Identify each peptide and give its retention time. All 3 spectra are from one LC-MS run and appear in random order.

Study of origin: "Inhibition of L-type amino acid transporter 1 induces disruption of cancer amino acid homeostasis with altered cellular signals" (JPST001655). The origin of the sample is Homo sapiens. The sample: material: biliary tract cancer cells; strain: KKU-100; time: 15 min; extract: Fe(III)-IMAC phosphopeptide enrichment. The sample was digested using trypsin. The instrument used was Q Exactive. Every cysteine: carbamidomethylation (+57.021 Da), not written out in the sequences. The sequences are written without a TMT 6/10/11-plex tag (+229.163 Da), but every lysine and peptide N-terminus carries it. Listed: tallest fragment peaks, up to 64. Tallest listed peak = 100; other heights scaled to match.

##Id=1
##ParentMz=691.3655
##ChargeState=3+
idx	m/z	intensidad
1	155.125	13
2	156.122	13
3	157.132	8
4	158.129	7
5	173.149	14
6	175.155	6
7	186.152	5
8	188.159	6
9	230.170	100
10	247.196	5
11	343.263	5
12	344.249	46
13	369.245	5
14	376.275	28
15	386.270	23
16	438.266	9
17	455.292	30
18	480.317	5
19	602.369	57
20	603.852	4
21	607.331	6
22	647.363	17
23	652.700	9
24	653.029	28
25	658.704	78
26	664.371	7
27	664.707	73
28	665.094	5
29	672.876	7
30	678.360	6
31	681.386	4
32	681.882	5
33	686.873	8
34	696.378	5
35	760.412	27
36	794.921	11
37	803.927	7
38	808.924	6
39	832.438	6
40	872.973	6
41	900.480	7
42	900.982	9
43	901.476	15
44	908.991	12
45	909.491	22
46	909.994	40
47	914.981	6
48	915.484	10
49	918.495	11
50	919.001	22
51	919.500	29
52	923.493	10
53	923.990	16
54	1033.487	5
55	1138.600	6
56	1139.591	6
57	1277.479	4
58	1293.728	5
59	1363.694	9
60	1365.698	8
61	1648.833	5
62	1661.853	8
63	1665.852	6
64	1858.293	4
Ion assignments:
cleaved tag 230.170
y1 376.275
b1 386.270
b2-H3PO4 455.292
y4^2+ 480.317
y3 602.369
y6^2+ 603.852
y7^2+ 647.363
parent-H3PO4^3+ 658.704
b4-H3PO4 681.386
b8-H3PO4^2+ 686.873
y9^2+ 760.412
y10-H3PO4^2+ 794.921
y7 1293.728
Best candidate: RS(ph)PESCSKPEK
Probability correct: 99%
Recorded at 40.5 min

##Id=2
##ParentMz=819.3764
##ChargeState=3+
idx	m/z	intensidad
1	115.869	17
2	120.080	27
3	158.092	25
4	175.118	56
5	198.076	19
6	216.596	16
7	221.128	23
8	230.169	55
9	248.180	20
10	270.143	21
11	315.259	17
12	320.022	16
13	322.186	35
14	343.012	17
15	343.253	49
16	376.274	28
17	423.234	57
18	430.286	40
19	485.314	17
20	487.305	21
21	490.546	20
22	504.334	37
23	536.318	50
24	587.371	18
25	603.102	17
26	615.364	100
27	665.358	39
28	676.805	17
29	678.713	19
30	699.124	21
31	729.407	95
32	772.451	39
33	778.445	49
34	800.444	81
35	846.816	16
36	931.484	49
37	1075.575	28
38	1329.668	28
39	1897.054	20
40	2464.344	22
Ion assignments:
imm. F 120.080
y1-NH3 158.092
y1 175.118
cleaved tag 230.169
a1 315.259
y2 322.186
b1 343.253
y3 423.234
b2 430.286
b3 487.305
y4 536.318
a4 587.371
b4 615.364
y5 665.358
b5 729.407
a6 772.451
y6 778.445
b6 800.444
b7 931.484
y9-H3PO4 1075.575
Best candidate: LSGQNAMGS(ph)QDS(ph)LLEITFR
Probability correct: 99%
Recorded at 99.3 min

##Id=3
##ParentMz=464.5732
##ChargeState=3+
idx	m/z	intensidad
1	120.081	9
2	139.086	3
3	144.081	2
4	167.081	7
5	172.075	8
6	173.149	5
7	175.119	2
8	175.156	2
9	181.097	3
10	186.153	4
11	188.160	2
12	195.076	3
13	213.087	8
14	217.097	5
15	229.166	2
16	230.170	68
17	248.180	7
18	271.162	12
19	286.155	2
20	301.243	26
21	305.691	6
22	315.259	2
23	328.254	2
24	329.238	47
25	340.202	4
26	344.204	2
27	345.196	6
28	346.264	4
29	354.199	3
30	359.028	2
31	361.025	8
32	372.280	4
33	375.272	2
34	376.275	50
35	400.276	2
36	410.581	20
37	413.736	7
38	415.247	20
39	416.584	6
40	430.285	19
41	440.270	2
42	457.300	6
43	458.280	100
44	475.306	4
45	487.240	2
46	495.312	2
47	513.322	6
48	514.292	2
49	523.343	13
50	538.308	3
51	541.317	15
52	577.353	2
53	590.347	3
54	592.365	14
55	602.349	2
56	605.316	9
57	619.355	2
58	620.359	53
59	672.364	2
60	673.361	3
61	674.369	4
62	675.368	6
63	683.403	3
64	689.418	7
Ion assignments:
imm. F 120.081
cleaved tag 230.170
a1 301.243
b1 329.238
y1 376.275
a2 430.285
b2-H2O 440.270
b2 458.280
y2 523.343
b3-CH4SO 541.317
y3-H3PO4 592.365
b3 605.316
y4-H3PO4 689.418
Best candidate: VEM(ox)PS(ph)FK
Probability correct: 99%
Recorded at 60.6 min